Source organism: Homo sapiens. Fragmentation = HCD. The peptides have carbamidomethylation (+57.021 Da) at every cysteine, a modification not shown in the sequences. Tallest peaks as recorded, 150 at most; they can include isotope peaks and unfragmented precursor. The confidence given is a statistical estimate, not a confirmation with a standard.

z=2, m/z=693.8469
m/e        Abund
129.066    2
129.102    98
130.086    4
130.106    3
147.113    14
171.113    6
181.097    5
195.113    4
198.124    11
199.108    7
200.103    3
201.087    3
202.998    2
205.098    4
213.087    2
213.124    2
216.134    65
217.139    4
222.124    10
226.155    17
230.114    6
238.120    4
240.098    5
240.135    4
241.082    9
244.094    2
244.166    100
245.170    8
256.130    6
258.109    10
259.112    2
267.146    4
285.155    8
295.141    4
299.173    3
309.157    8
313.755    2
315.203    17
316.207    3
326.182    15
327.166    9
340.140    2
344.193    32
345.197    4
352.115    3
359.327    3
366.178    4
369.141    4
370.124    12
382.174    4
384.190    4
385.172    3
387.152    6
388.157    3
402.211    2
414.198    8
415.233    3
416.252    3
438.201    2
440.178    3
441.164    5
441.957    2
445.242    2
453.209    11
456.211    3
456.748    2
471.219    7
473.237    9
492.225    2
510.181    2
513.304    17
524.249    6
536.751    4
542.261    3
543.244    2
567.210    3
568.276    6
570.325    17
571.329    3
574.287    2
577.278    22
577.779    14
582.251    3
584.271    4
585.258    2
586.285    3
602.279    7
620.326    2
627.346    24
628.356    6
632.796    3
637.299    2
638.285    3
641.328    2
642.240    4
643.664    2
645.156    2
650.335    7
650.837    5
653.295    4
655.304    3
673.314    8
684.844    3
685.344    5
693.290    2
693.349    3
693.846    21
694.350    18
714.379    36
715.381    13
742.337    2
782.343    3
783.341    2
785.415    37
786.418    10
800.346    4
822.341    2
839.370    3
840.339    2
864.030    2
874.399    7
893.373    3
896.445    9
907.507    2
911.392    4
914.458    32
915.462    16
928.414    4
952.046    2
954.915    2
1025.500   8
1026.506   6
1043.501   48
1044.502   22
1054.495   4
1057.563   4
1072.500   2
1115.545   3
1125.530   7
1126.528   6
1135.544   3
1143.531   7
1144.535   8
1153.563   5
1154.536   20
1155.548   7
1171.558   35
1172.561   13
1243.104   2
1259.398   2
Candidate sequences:
  SKQEEASGGPTAPK [99%]
PTMs: none
Chemical formula: C57H95N17O23
Monoisotopic mass: 1385.6787 Da
Precursor error: +0.4 ppm
Intensity explained: 78%
Backbone bonds with an ion: 13 of 13
Protein: Vasodilator-stimulated phosphoprotein (VASP, P50552)
Location: 239-252
Annotated peaks: 129.102 [y1-H2O]; 130.086 [y1-NH3]; 130.106 [y1-H2O isotope]; 147.113 [y1]; 198.124 [b2-H2O]; 199.108 [b2-NH3]; 201.087 [int(EA)]; 216.134 [b2]; 217.139 [b2 isotope]; 226.155 [y2-H2O]; 230.114 [int(QE-CO)]; 238.120 [int(GPT-H2O)]; 240.098 [int(QE-H2O)]; 244.166 [y2]; 245.170 [y2 isotope]; 256.130 [int(GPT)]; 258.109 [int(QE)]; 259.112 [int(QE) isotope]; 315.203 [y3]; 316.207 [y3 isotope]; 326.182 [b3-H2O]; 327.166 [b3-NH3]; 344.193 [b3]; 345.197 [b3 isotope]; 369.141 [int(QEE-H2O)]; 387.152 [int(QEE)]; 388.157 [int(QEE) isotope]; 416.252 [y4]; 445.242 [a4]; 456.211 [b4-NH3]; 473.237 [b4]; 513.304 [y5]; 536.751 [b11²⁺]; 570.325 [y6]; 571.329 [y6 isotope]; 574.287 [a5]; 577.278 [y12-H2O²⁺]; 577.779 [y12-H2O²⁺ isotope]; 584.271 [b5-H2O]; 585.258 [b5-NH3]; 586.285 [y12²⁺]; 602.279 [b5]; 627.346 [y7]; 641.328 [y13-H2O²⁺]; 650.335 [y13²⁺]; 650.837 [y13²⁺ isotope]; 655.304 [b6-H2O]; 673.314 [b6]; 684.844 [precursor-H2O²⁺]; 685.344 [precursor-H2O²⁺ isotope]; 693.846 [precursor²⁺]; 694.350 [precursor²⁺ isotope]; 714.379 [y8]; 715.381 [y8 isotope]; 742.337 [b7-H2O]; 785.415 [y9]; 786.418 [y9 isotope]; 800.346 [b8-NH3]; 874.399 [b9]; 896.445 [y10-H2O]; 914.458 [y10]; 915.462 [y10 isotope]; 1025.500 [y11-H2O]; 1026.506 [y11-H2O isotope]; 1043.501 [y11]; 1044.502 [a11]; 1072.500 [b11]; 1143.531 [b12]; 1144.535 [b12 isotope]; 1154.536 [y12-NH3]; 1155.548 [y12-NH3 isotope]; 1171.558 [y12]; 1172.561 [y12 isotope]